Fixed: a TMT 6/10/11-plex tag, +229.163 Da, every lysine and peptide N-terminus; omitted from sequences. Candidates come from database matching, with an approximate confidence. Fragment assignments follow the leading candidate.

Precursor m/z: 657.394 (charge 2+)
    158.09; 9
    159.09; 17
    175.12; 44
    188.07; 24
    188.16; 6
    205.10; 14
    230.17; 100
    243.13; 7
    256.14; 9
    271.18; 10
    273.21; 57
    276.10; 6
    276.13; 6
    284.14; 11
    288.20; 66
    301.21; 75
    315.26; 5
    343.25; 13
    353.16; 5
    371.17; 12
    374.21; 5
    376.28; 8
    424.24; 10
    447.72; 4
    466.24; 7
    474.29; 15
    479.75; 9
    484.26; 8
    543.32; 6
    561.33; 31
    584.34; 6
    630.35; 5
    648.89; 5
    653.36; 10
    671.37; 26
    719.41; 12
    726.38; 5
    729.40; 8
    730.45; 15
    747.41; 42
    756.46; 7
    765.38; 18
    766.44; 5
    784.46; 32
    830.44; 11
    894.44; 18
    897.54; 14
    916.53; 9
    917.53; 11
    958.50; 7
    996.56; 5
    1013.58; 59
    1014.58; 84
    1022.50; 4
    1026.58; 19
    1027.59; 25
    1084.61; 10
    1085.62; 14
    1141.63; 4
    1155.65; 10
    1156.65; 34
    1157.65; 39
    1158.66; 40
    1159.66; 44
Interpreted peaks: 175.12 (y1 +R), 288.20 (y2 +L), 730.45 (y6), 916.53 (y7 +W), 1013.58 (y8 +P), 301.21 (b1 +A), 584.34 (b3 +PW), 671.37 (b4 +S), 784.46 (b5 +L), 897.54 (b6 +L), 1026.58 (b7 +E), 158.09 (y1-NH3), 271.18 (y2-NH3), 996.56 (y8-NH3), 653.36 (b4-H2O), 766.44 (b5-H2O), 273.21 (a1), 756.46 (a5), 353.16 (int. PWS-H2O), 371.17 (int. PWS), 484.26 (int. PWSL), 726.38 (int. PWSLLE), 159.09 (imm W), 230.17 (intact tag), 1027.59 (b7 iso1)
Potential peptides: {"APWSLLELR": 0.99}
Modifications: only the fixed ones | Molecular formula: C59[13C]4H101N14[15N]O15 | Share of listed intensity explained: 51% | Cleavages seen: 8 of 8 | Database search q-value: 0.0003 | Protein match: Tyrosine--tRNA ligase (TyrRS, Q9VV60) | Protein positions: 84-92 | Protein's organism: Drosophila melanogaster | Measured neutral mass: 1312.773 Da | Order not fixed by the main ion series: none

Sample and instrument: The origin of the sample is Drosophila melanogaster. Recorded for this sample: run type: fraction series; strain: w1118; material: thorax (skeletal muscle), male; mixed conditions: age 1 week and 8 weeks; fraction: 13. Digestion: trypsin. Note that the data were acquired on Orbitrap Fusion with HCD fragmentation.